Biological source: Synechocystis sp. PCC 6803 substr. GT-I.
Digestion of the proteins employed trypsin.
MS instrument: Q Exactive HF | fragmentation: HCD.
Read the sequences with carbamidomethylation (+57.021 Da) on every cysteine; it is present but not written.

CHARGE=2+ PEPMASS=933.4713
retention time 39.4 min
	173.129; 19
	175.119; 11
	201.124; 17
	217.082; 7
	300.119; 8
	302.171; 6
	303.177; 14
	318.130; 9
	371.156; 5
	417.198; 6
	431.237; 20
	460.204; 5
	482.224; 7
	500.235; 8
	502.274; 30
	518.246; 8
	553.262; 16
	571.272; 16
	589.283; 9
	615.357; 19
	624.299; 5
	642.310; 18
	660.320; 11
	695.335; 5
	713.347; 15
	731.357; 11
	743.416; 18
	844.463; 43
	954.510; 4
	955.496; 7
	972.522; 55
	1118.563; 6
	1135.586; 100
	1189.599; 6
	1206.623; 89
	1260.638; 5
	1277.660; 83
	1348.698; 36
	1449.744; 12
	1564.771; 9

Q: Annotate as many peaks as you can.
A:
mz,ion
173.13,a2
175.12,y1
201.12,b2
217.08,internal TD
300.12,internal TDT-H2O
302.17,b3
303.18,y2
318.13,internal TDT
417.20,b4
431.24,y3
500.24,b5-H2O
502.27,y4
518.25,b5
571.27,b6-H2O
589.28,b6
615.36,y5
642.31,b7-H2O
660.32,b7
713.35,b8-H2O
731.36,b8
743.42,y6
844.46,y7
954.51,y8-H2O
955.50,y8-NH3
972.52,y8
1118.56,y9-NH3
1135.59,y9
1189.60,y10-NH3
1206.62,y10
1260.64,y11-NH3
1277.66,y11
1348.70,y12
1449.74,y13
1564.77,y14

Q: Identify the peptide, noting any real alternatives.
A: SLTDTAAAYQTQLAQQR (99%)

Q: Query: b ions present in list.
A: b2, b3, b4, b5, b6, b7 and b8.

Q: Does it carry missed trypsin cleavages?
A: Zero.